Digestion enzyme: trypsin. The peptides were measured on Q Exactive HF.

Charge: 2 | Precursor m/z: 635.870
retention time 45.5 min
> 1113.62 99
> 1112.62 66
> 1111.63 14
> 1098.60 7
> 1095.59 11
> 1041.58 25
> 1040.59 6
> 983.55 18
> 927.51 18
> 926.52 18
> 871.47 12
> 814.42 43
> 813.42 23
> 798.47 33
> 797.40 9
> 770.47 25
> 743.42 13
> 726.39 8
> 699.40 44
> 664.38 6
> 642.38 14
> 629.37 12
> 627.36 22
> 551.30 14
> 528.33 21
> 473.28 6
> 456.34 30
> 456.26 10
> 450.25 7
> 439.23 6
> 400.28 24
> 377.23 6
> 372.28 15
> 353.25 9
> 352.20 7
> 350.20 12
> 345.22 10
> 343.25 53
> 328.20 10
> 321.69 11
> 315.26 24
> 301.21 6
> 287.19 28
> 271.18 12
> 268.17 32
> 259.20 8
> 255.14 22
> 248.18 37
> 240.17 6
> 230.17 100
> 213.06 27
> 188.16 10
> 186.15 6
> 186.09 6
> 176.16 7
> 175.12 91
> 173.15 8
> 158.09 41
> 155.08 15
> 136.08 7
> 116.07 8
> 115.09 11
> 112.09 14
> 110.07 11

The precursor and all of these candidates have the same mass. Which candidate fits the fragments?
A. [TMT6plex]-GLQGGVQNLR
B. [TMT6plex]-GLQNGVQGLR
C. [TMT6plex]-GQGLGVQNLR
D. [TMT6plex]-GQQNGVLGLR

Option B, [TMT6plex]-GLQNGVQGLR. In terms of matched b and y ions, the counts are 9 for A, 14 for B, 5 for C and 5 for D.

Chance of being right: 0.99
What each peak is:
| m/z | ion |
|---|---|
| 112.09 | immonium R-NH3 |
| 158.09 | y(1)-NH3+ |
| 175.12 | y(1)+ |
| 230.17 | intact tag |
| 259.20 | a(1)+ |
| 271.18 | y(2)-NH3+ |
| 287.19 | b(1)+ |
| 328.20 | y(3)-NH3+ |
| 345.22 | y(3)+ |
| 372.28 | a(2)+ |
| 400.28 | b(2)+ |
| 456.26 | y(4)-NH3+ |
| 473.28 | y(4)+ |
| 528.33 | b(3)+ |
| 627.36 | precursor-NH3++ |
| 629.37 | y(6)+ |
| 642.38 | b(4)+ |
| 699.40 | b(5)+ |
| 726.39 | y(7)-NH3+ |
| 743.42 | y(7)+ |
| 770.47 | a(6)+ |
| 798.47 | b(6)+ |
| 871.47 | y(8)+ |
| 926.52 | b(7)+ |
| 983.55 | b(8)+ |